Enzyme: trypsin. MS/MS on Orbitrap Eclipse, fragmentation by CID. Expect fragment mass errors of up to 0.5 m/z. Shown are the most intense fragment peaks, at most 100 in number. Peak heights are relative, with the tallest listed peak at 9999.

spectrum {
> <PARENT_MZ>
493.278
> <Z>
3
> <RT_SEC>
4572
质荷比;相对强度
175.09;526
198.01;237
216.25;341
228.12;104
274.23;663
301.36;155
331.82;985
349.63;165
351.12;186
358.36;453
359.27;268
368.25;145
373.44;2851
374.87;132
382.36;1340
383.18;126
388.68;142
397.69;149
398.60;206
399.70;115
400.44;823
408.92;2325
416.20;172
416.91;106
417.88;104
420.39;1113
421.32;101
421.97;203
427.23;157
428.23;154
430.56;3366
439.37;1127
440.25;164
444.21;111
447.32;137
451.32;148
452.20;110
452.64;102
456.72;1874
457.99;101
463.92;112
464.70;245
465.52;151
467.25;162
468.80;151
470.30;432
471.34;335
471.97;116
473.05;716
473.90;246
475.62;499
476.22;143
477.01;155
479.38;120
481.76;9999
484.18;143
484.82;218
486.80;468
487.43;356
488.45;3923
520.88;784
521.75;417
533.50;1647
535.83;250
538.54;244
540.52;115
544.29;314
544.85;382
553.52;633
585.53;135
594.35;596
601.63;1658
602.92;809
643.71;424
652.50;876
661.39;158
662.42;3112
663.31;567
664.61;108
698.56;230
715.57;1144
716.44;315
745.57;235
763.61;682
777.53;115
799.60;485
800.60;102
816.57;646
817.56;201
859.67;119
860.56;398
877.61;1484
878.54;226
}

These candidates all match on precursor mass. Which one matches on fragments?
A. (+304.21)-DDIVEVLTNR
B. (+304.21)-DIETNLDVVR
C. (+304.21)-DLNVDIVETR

Answer: B ((+304.21)-DIETNLDVVR). b and y ions matched in the spectrum: 5 for A, 16 for B and 5 for C.

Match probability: 0.99
Ion assignments:
y3	373.44
y4	488.45
y5	601.63
y6	715.57
y6++	358.36
y7	816.57
y7++	408.92
b1	420.39
b2	533.50
b3	662.42
b3++	331.82
b4	763.61
b4++	382.36
b5	877.61
b5++	439.37
b7++	553.52
b8++	602.92
b9++	652.50
y6-NH3	698.56
y7-NH3	799.60
b4-H2O	745.57
b5-NH3	860.56
b5-H2O++	430.56
b1 isotope	421.32
b3 isotope	663.31
y6 isotope	716.44
y7-NH3 isotope	800.60
y7 isotope	817.56
b5 isotope	878.54